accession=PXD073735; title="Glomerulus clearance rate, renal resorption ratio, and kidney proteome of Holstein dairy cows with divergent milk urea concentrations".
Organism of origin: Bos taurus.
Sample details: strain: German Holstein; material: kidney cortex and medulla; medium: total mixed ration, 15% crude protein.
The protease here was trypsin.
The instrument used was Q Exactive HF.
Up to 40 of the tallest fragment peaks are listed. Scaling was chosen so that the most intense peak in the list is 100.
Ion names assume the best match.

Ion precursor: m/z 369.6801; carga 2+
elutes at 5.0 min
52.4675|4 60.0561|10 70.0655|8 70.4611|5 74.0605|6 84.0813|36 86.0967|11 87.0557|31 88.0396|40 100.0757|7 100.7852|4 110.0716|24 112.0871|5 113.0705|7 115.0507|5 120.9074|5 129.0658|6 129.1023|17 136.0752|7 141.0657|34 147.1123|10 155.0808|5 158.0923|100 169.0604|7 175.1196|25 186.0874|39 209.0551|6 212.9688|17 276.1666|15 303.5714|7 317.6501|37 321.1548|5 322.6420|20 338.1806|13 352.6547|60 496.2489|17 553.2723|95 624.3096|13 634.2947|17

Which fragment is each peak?
ion	m/z
imm(T)	74.0605
a1	87.0557
imm(R-17)	112.0871
int GG	115.0507
int AG	129.0658
imm(Y)	136.0752
a2	158.0923
b2-17	169.0604
y1	175.1196
b2	186.0874
y2-17	321.1548
y2	338.1806
y4	496.2489
y5	553.2723
y6	624.3096

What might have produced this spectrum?
NAGGTYR, secure